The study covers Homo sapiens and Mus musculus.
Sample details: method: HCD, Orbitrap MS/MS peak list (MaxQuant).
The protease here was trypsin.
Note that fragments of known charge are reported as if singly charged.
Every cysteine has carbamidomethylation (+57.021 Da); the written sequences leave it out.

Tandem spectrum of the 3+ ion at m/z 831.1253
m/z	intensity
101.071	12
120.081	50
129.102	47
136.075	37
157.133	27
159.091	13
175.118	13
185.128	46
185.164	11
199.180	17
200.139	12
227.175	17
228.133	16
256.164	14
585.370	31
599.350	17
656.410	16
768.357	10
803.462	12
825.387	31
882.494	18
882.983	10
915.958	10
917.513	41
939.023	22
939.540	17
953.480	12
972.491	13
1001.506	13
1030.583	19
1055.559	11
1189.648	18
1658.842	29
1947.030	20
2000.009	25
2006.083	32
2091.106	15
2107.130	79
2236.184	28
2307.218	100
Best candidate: IAAETELNQSYKIINFAPSLLR
P(correct): 0.99
Mods: none
Chemical formula: C113H183N29O34
Monoisotopic mass: 2490.3482 Da
Bonds covered: 14 of 21
Taxon: Mus musculus
Stretches of unproven order: N8-I13, P18-S19
Ions assigned:
101.071	12	immonium Q
120.081	50	immonium F
129.102	47	unknown
136.075	37	immonium Y
157.133	27	a2
159.091	13	unknown
175.118	13	y1
185.128	46	b2
185.164	11	unknown
199.180	17	II-CO internal
200.139	12	LN-CO internal
227.175	17	II internal
228.133	16	LN internal
256.164	14	b3
585.370	31	y5
599.350	17	unknown
656.410	16	y6
768.357	10	unknown
803.462	12	y7
825.387	31	b8-NH3
882.494	18	y15²⁺
882.983	10	unknown
915.958	10	unknown
917.513	41	y8
939.023	22	y16²⁺
939.540	17	unknown
953.480	12	unknown
972.491	13	unknown
1001.506	13	unknown
1030.583	19	y9
1055.559	11	unknown
1189.648	18	y21²⁺
1658.842	29	unknown
1947.030	20	unknown
2000.009	25	unknown
2006.083	32	y17
2091.106	15	b19
2107.130	79	y18
2236.184	28	y19
2307.218	100	y20